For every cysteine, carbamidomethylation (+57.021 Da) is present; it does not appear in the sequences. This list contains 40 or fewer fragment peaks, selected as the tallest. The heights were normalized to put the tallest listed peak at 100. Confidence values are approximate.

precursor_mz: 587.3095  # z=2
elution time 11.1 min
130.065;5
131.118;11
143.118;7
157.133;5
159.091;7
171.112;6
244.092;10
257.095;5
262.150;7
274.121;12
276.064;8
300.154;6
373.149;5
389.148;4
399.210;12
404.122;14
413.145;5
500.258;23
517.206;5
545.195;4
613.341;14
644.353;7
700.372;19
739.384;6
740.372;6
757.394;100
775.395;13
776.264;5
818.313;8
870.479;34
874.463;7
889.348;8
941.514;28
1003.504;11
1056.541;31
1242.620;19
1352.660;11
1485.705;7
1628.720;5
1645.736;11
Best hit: AVEVMCIVPR
Reliability: 0.90
Calculated monoisotopic mass: 1172.6046 Da
Mass error: -0.1 ppm
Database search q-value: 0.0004
Precursor neutral mass: 1172.604 Da
Peak annotations:
m/z 644.353: y5
m/z 775.395: y6
m/z 874.463: y7
m/z 1003.504: y8
m/z 171.112: b2
m/z 300.154: b3
m/z 143.118: a2

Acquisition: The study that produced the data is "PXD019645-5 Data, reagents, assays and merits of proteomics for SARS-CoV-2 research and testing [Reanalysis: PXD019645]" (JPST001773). The sample was digested using trypsin. Acquisition was done on Orbitrap Fusion Lumos.